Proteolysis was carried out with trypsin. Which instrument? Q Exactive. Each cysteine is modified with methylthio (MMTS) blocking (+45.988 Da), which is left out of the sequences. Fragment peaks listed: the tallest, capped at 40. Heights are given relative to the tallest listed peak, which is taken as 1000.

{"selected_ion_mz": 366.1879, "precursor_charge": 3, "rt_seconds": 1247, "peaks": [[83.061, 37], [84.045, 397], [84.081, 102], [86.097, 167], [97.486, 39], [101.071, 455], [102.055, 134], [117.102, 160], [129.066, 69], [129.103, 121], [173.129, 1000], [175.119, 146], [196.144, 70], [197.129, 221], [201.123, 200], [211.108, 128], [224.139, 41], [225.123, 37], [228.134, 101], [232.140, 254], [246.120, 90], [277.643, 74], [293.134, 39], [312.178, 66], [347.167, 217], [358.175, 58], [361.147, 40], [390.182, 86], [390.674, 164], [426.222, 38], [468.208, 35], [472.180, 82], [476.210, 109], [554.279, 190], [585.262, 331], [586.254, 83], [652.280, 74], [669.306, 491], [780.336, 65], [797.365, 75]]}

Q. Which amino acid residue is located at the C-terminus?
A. Arginine, i.e. R.

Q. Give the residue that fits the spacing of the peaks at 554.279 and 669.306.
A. The observed gap, 115.027, agrees with the residue mass of asparagine (N) with deamidation, 115.027.

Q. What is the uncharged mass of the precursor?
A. 1095.542 Da [(m/z − 1.00728) × 3].

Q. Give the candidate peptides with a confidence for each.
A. TVVQN[+0.9840]GANHR
Match confidence: confident

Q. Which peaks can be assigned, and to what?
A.
y1: 175.12
y2: 312.18
y3: 426.22
y5: 554.28
y5^2: 277.64
y6: 669.31
y7: 797.37
b2: 201.12
y6-17: 652.28
y7-17: 780.34
y7-17^2: 390.67
a2: 173.13
internal-GA: 129.07
internal-VQ: 228.13
Imm-Q-17: 84.05
Imm-Q: 101.07